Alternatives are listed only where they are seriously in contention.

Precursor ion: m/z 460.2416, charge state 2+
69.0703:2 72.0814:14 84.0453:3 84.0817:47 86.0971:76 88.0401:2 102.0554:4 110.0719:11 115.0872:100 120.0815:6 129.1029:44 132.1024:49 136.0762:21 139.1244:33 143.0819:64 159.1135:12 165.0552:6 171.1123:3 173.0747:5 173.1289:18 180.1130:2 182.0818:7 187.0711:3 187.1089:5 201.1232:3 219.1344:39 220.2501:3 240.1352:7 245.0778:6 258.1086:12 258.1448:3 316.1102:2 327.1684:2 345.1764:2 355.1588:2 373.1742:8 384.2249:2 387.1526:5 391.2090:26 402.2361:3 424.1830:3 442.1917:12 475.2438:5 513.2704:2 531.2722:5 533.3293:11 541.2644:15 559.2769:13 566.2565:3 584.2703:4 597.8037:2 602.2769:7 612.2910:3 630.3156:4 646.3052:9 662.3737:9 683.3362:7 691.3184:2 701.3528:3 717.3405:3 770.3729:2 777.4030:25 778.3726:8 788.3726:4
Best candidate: AADEKSVSI
Match probability: 0.99
Elemental formula: C38H66N10O16
Intensity explained: 66%
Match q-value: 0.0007
Species: Homo sapiens
Observed mass: 918.469 Da
Order not shown by the fragments: K5-S6
Fragment matches: 132.1024 -> y1, 219.1344 -> y2, 533.3293 -> y5, 662.3737 -> y6, 777.4030 -> y7, 143.0819 -> b2, 258.1086 -> b3, 387.1526 -> b4, 602.2769 -> b6, 701.3528 -> b7, 788.3726 -> b8, 201.1232 -> y2-H2O, 584.2703 -> b6-H2O, 683.3362 -> b7-H2O, 770.3729 -> b8-H2O, 115.0872 -> a2, 159.1135 -> int(SV-CO), 187.0711 -> int(AD), 187.1089 -> int(SV), 240.1352 -> int(EK-H2O), 245.0778 -> int(DE), 258.1448 -> int(EK), 327.1684 -> int(EKS-H2O), 345.1764 -> int(EKS), 373.1742 -> int(DEK), 402.2361 -> int(KSVS), 72.0814 -> Imm-V, 84.0453 -> Imm-E-H2O, 84.0817 -> Imm-K-NH3, 86.0971 -> Imm-L/I, 88.0401 -> Imm-D, 102.0554 -> Imm-E

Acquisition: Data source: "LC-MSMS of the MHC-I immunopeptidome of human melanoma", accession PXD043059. organism=Homo sapiens. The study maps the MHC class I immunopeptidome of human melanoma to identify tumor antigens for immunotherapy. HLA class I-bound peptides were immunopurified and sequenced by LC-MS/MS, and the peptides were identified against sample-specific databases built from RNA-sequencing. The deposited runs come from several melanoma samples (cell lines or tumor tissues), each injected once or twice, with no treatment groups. The sample: extract: MHC class I immunoprecipitated peptides. The samples were not digested with a protease. The measurements were made on orbitrap.